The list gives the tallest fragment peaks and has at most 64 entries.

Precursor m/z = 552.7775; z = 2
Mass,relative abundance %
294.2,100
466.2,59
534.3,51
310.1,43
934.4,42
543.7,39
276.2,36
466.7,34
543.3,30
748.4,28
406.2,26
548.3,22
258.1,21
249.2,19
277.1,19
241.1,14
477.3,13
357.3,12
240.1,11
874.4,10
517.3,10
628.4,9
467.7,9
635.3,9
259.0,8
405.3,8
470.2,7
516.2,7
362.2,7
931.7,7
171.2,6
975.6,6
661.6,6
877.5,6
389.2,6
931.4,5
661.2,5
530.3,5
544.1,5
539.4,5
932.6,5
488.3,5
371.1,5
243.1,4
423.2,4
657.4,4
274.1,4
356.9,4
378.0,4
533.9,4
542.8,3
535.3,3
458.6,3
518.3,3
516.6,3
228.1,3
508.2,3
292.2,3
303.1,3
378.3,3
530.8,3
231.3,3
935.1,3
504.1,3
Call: AVGESIADNTK
Match confidence: very high
Competing matches: none
Precursor error: -4.9 ppm; Share of listed intensity explained: 24%; Bond coverage: 7 of 10; Protein's organism: Prymnesium parvum
Fragment ions: 362.2 = y(3) | 477.3 = y(4) | 548.3 = y(5) | 748.4 = y(7) | 877.5 = y(8) | 934.4 = y(9) | 517.3 = y(10)++ | 171.2 = b(2) | 228.1 = b(3) | 357.3 = b(4) | 628.4 = b(7) | 530.3 = y(5)-H2O | 539.4 = b(6)-H2O | 543.7 = precursor-H2O++

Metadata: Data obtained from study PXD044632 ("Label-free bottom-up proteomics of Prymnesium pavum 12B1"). The sample analysed here came from Prymnesium parvum. Experimental condition: strain: 12B1; material: lyophilized cell pellet; extract: tryptic peptides (urea/SDS lysate). Enzyme: trypsin. Which instrument and fragmentation? Orbitrap Fusion and CID. Fragment masses are of low resolution, good to about 0.5 m/z.